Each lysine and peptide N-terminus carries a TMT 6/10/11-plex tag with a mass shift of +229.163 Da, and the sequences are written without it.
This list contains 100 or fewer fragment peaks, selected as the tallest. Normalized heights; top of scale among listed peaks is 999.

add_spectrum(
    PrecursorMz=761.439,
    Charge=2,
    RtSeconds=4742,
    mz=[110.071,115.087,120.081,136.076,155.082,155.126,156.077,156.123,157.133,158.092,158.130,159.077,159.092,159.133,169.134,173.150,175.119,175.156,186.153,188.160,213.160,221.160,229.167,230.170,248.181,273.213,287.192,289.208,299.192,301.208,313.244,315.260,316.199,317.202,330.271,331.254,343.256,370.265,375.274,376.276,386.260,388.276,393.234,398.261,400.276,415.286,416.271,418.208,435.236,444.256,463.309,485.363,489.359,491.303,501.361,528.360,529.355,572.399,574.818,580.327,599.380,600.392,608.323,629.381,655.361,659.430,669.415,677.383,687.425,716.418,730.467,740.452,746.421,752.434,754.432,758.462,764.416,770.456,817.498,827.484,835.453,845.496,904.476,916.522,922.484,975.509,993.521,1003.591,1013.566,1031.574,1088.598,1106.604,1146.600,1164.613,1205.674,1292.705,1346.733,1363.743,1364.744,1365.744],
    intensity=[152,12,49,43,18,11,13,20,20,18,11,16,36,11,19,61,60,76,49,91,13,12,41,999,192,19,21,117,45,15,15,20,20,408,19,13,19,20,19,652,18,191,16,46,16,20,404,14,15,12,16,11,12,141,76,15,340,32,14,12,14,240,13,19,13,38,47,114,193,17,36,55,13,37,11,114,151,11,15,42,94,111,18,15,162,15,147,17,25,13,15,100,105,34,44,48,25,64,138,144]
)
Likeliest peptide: SVLASASWDK
Confidence in the match: near certain, 99%
Alternatives: none
Modifications: only the fixed ones; Molecular formula: C63[13C]8H114N14[15N]2O20; Monoisotopic mass: 1520.8604 Da; Matched intensity: 73%; Bonds covered: 9 of 9; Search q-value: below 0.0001; Taxon: Homo sapiens; Measured neutral mass: 1520.863 Da; Residues whose order the peaks leave open: none
Fragment ions: 159.077 internal AS; 159.092 immonium W; 213.160 internal VL; 230.170 tag ion; 289.208 a1; 317.202 b1; 376.276 y1; 388.276 a2; 398.261 b2-H2O; 416.271 b2; 491.303 y2; 501.361 a3; 529.355 b3; 572.399 a4; 600.392 b4; 659.430 a5; 669.415 b5-H2O; 677.383 y3; 687.425 b5; 730.467 a6; 740.452 b6-H2O; 752.434 precursor-H2O^2; 758.462 b6; 764.416 y4; 817.498 a7; 827.484 b7-H2O; 835.453 y5; 845.496 b7; 904.476 y6-H2O; 922.484 y6; 975.509 y7-H2O; 993.521 y7; 1013.566 b8-H2O; 1031.574 b8; 1088.598 y8-H2O; 1106.604 y8; 1146.600 b9; 1205.674 y9

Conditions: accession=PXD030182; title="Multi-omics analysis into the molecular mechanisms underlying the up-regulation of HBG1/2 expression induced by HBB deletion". Sample origin: Homo sapiens. Cleaved with trypsin. Fragmentation by HCD; spectra measured on LTQ Orbitrap.